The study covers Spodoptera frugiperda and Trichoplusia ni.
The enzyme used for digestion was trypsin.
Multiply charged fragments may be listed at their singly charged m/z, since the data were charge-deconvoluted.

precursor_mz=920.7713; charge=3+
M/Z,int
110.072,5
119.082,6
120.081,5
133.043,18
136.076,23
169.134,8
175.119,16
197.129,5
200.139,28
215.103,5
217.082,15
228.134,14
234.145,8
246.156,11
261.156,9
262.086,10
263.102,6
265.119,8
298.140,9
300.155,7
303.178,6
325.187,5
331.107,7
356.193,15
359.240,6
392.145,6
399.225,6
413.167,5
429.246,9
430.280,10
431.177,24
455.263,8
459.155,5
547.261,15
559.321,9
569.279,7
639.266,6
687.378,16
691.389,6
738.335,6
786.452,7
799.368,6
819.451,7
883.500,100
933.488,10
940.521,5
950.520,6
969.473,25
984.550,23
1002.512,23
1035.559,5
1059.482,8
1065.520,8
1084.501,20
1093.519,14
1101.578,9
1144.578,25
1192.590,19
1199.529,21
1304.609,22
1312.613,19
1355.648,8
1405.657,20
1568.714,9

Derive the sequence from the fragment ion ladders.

The precursor, m/z 920.7713 with charge state 3+, has neutral mass 2759.292 Da.

y series, C-terminal end first, starting from the mass of water plus a proton (19.018):
y1 175.119: +156.101 = R
y2 246.156: +71.037 = A
y3 359.240: +113.084 = L/I
y4 430.280: +71.040 = A
y5 559.321: +129.041 = E
y6 687.378: +128.057 = Q
y7 786.452: +99.074 = V
y8 883.500: +97.048 = P
y9 984.550: +101.050 = T
y10 1144.578: +160.028 = C(+57.02)
y11 1304.609: +160.031 = C(+57.02)
y12 1405.657: +101.048 = T
y13 1568.714: +163.057 = Y
Subtract the last y ion from the whole peptide (MH+): 1191.59 = residues left unassigned

We read the b series from the N-terminus, starting from a proton (1.007):
b2 228.134: +227.127 = a gap that fits A + R, or L/I + N, or Q + V (order open)
b3 356.193: +128.059 = Q
b4 455.263: +99.070 = V
b6 691.389: +236.126 = a gap that fits H + V (order open)
b7 819.451: +128.062 = Q
b8 933.488: +114.037 = N
b9 1093.519: +160.031 = C(+57.02)
b10 1192.590: +99.071 = V
b11 1355.648: +163.058 = Y

Sequence with mass gaps: (227.127 Da)QV(236.126 Da)QNC[Carbamidomethyl]VYTC[Carbamidomethyl]C[Carbamidomethyl]TPVQEALAR. Read L as L or I.

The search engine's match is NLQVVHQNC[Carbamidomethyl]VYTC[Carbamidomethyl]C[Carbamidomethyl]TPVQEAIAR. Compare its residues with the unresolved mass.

- NL: calculated 227.127, observed 227.127
- VH: calculated 236.127, observed 236.126
Its calculated mass is 2759.294 Da, and the precursor gives 2759.292.

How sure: 0.99
Peak assignments: 175.119 y(1) | 246.156 y(2) | 359.240 y(3) | 430.280 y(4) | 559.321 y(5) | 687.378 y(6) | 786.452 y(7) | 883.500 y(8) | 984.550 y(9) | 1144.578 y(10) | 1304.609 y(11) | 1405.657 y(12) | 1568.714 y(13) | 228.134 b(2) | 356.193 b(3) | 455.263 b(4) | 691.389 b(6) | 819.451 b(7) | 933.488 b(8) | 1093.519 b(9) | 547.261 b(9)(2+) | 1192.590 b(10) | 1355.648 b(11) | 200.139 a(2) | 1065.520 a(9) | 169.134 PV-CO internal | 197.129 PV internal | 262.086 TC[Carbamidomethyl] internal | 265.119 YT internal | 325.187 PVQ internal | 110.072 Imm-H | 133.043 Imm-C(cam) | 136.076 Imm-Y